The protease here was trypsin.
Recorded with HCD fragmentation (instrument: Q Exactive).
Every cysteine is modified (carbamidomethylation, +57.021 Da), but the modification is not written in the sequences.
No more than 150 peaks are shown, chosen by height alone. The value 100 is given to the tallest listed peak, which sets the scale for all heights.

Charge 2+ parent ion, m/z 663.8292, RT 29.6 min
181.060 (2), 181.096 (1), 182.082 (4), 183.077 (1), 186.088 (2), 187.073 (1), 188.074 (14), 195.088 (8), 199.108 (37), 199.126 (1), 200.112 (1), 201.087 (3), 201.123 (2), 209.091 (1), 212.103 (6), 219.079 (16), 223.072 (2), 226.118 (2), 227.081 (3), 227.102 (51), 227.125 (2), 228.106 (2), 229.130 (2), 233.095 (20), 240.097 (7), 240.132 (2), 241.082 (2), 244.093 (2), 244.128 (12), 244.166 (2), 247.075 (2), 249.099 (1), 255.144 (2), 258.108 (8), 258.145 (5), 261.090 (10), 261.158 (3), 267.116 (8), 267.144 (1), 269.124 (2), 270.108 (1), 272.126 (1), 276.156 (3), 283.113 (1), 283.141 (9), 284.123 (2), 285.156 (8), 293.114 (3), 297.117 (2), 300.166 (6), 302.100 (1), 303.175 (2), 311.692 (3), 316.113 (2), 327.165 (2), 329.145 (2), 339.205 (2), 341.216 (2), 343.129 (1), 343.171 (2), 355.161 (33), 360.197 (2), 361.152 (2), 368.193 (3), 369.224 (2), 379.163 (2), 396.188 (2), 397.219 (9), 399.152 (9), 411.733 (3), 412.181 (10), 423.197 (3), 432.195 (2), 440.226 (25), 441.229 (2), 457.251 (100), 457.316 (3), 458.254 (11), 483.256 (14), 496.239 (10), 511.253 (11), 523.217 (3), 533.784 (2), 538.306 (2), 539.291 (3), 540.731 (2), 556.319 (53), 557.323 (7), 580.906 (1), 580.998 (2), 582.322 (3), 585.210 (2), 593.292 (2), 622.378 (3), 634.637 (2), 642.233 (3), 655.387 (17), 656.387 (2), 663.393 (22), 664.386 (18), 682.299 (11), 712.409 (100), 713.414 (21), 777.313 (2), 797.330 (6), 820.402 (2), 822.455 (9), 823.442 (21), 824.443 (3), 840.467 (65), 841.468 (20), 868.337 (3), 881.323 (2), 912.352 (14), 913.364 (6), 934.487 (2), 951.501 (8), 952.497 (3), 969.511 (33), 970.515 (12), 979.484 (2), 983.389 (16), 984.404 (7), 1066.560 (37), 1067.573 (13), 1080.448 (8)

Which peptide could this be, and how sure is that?
MEPEQGVVPGGAR
P(correct): 99%

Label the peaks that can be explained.
186.09 int QG; 199.11 int EP-28; 200.11 int EP-28 iso1; 209.09 int EP-18; 212.10 int PGG; 227.10 int EP; 228.11 int EP iso1; 229.13 y2-17; 233.10 a2; 240.10 int EQ-18; 258.11 int EQ; 261.09 b2; 283.14 int PGGA; 285.16 int QGV; 303.18 y3; 343.17 y4-17; 355.16 int PEQ; 360.20 y4; 412.18 int PEQG; 440.23 y5-17; 441.23 y5-17 iso1; 457.25 y5; 458.25 y5 iso1; 511.25 int PEQGV; 533.78 y11^2; 539.29 y6-17; 556.32 y6; 557.32 y6 iso1; 655.39 y7; 656.39 y7 iso1; 712.41 y8; 713.41 y8 iso1; 823.44 y9-17; 824.44 y9-17 iso1; 840.47 y9; 841.47 y9 iso1; 951.50 y10-18; 952.50 y10-18 iso1; 969.51 y10; 970.52 y10 iso1; 1066.56 y11; 1067.57 y11 iso1
Probably mixed in: DMPADDGEGYEK, 2+, precursor 663.76. Ions: 247.08 b2; 276.16 y2; 496.24 y4; 682.30 y6; 797.33 y7; 912.35 y8; 983.39 y9; 1080.45 y10